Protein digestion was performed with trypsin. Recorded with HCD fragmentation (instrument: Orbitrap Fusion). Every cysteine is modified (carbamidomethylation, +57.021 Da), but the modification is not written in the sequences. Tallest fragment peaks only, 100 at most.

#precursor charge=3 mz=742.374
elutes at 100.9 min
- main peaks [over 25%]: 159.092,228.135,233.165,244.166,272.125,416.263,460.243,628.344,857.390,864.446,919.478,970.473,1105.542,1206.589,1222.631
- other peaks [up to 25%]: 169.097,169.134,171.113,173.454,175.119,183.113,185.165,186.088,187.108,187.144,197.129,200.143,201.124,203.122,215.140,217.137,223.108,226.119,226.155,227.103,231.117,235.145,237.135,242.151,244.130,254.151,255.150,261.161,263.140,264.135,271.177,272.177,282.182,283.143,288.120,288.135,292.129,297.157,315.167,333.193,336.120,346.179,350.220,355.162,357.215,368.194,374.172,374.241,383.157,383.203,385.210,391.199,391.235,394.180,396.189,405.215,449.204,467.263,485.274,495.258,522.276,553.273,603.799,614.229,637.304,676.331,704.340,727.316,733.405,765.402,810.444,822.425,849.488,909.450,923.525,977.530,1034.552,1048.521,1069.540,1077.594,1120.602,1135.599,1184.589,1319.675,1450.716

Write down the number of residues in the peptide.
The peptide has 21 residues.

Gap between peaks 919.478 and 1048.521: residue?
That is a gap of 129.043, so it matches glutamate (E) (residue mass 129.043).

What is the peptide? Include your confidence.
DGVIQYVMLTGEPGHPDAVAR
Match confidence: almost certain
Other candidates: none

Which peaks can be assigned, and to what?
175.119 y1; 242.151 internal AVA; 244.130 a3; 272.125 b3; 288.120 internal TGE; 346.179 internal MLT; 357.215 a4; 383.203 y7(2+); 385.210 b4; 391.199 internal QYV; 394.180 internal YVM; 405.215 internal IQY; 416.263 y4; 460.243 y9(2+); 495.258 b5-H2O; 553.273 y11(2+); 603.799 y12(2+); 628.344 y6; 676.331 b6; 765.402 y7; 822.425 y8; 919.478 y9; 1048.521 y10; 1105.542 y11; 1206.589 y12; 1319.675 y13; 1450.716 y14

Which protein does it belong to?
D-galactose/methyl-galactoside binding periplasmic protein MglB (mglB, D5RD12), residues 173 to 193.